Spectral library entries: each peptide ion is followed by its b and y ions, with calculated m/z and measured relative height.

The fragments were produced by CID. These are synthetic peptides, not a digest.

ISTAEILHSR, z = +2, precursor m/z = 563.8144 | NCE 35
175.119	163	y1
201.123	119	b2
262.151	703	y2
302.171	97	b3
313.193	62	y5²⁺
373.208	62	b4
377.714	92	y6²⁺
399.210	838	y3
413.233	146	y7²⁺
433.243	71	b8²⁺
463.756	999	y8²⁺
476.759	104	b9²⁺
502.251	146	b5
507.272	874	y9²⁺
512.294	885	y4
615.335	178	b6
625.378	520	y5
728.419	84	b7
754.421	622	y6
825.458	329	y7
865.478	981	b8
926.505	331	y8
952.510	97	b9
1013.537	85	y9

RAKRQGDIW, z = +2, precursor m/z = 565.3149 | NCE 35
205.097	15	y1
228.146	8	b2
256.674	6	b4²⁺
318.181	10	y2
320.704	8	b5²⁺
349.214	22	b6²⁺
356.240	16	b3
387.698	2	y6²⁺
406.728	999	b7²⁺
433.208	1	y3
463.270	120	b8²⁺
487.264	14	y8²⁺
490.230	4	y4
512.342	24	b4
618.288	8	y5
640.400	1	b5
697.422	2	b6
774.389	11	y6
812.449	2	b7
902.484	10	y7
925.533	2	b8
973.521	21	y8

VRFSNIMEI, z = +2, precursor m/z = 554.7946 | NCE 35
256.177	73	b2
261.145	261	y2
359.206	17	b6²⁺
392.185	208	y3
403.245	17	b3
424.726	193	b7²⁺
489.247	999	b8²⁺
505.260	107	y8²⁺
505.269	107	y4
604.320	108	b5
619.312	18	y5
706.344	15	y6
717.404	460	b6
848.445	723	b7
853.412	92	y7
977.487	451	b8
1009.514	2	y8

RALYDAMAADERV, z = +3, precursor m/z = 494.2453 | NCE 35
171.118	12	b3²⁺
228.146	5	b2
274.187	22	y2
295.151	43	y5²⁺
310.164	7	b5²⁺
330.669	163	y6²⁺
341.230	11	b3
345.682	54	b6²⁺
396.189	121	y7²⁺
403.230	144	y3
411.202	327	b7²⁺
431.708	34	y8²⁺
446.721	999	b8²⁺
482.239	563	b9²⁺
489.221	12	y9²⁺
504.293	16	b4
518.257	498	y4
539.753	98	b10²⁺
570.753	12	y10²⁺
589.294	521	y5
604.274	42	b11²⁺
619.320	44	b5
627.295	17	y11²⁺
660.331	264	y6
682.325	398	b12²⁺
690.357	257	b6
791.372	25	y7
821.397	173	b7
862.409	4	y8
892.435	45	b8
963.472	2	b9

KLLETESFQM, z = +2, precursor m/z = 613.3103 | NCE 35
242.186	38	b2
278.117	232	y2
355.270	167	b3
401.221	8	b7²⁺
425.185	108	y3
474.755	141	b8²⁺
484.313	497	b4
512.217	201	y4
538.785	999	b9²⁺
585.361	295	b5
641.260	148	y5
714.403	476	b6
742.308	321	y6
801.435	294	b7
871.350	159	y7
948.504	836	b8
984.434	66	y8
1076.562	859	b9
1097.518	2	y9

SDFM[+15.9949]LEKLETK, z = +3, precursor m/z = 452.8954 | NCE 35
147.113	5	y1
189.105	1	y3²⁺
203.066	94	b2
248.160	56	y2
309.695	31	y5²⁺
350.135	12	b3
374.216	19	y6²⁺
377.203	15	y3
430.758	37	y7²⁺
434.199	37	b7²⁺
490.287	24	y4
497.170	9	b4
504.276	53	y8²⁺
555.263	31	b9²⁺
577.810	999	y9²⁺
610.254	9	b5
618.382	16	y5
635.323	159	y10²⁺
739.297	12	b6
747.425	2	y6
860.509	3	y7
867.392	6	b7
980.476	2	b8
1109.518	1	b9

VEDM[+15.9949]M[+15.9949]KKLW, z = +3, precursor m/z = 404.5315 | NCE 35
205.097	57	y1
229.118	109	b2
318.181	10	y2
344.145	42	b3
361.207	9	y5²⁺
383.659	487	b6²⁺
434.725	80	y6²⁺
446.276	12	y3
492.238	665	y7²⁺
504.249	54	b8²⁺
556.759	999	y8²⁺
574.371	3	y4
638.216	1	b5
721.407	2	y5
766.311	1	b6
868.442	1	y6
894.406	1	b7